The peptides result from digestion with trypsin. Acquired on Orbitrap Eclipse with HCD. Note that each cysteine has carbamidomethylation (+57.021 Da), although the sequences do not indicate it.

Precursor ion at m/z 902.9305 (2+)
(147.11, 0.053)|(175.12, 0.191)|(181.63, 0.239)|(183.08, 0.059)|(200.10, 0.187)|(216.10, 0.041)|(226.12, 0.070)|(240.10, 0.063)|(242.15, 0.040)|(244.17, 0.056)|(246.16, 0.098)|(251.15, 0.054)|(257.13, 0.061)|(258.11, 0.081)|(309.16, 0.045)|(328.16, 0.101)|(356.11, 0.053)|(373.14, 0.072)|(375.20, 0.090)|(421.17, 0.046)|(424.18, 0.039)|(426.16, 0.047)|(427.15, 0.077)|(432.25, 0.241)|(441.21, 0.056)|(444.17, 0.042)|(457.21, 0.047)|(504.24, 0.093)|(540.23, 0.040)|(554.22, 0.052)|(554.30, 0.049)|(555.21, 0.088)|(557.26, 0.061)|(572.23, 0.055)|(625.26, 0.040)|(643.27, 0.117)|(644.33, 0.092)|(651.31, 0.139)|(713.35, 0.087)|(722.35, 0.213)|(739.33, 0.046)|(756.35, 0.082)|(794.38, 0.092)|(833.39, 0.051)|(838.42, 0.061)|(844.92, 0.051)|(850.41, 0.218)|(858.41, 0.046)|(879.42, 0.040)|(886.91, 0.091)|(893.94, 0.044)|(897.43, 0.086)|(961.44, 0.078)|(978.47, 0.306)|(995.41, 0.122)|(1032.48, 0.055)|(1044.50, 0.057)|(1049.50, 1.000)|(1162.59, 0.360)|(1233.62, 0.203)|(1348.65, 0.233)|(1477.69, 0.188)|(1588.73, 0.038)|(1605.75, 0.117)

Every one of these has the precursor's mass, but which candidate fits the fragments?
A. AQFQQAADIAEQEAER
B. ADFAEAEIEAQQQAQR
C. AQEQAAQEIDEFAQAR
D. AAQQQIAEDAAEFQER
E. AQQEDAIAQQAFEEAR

E fits best. The b and y ion matches total 6 for A, 1 for B, 6 for C, 2 for D and 20 for E.

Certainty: high, 99%
Identified fragments: y1 = 175.12, y2 = 246.16, y3 = 375.20, y4 = 504.24, y5 = 651.31, y6 = 722.35, y7 = 850.41, y8 = 978.47, y9 = 1049.50, y10 = 1162.59, y11 = 1233.62, y12 = 1348.65, y13 = 1477.69, y14 = 1605.75, b2 = 200.10, b3 = 328.16, b4 = 457.21, b5 = 572.23, b6 = 643.27, b7 = 756.35, y7-NH3 = 833.39, y8-NH3 = 961.44, y9-NH3 = 1032.48, y14-NH3 = 1588.73, y14-H2O^2 = 794.38, y15-H2O^2 = 858.41, b2-NH3 = 183.08, b5-H2O = 554.22, b5-NH3 = 555.21, b6-H2O = 625.26, b7-NH3 = 739.33, internal QE-H2O = 240.10, internal QQ = 257.13, internal QE = 258.11, internal QED = 373.14, internal QEDA = 444.17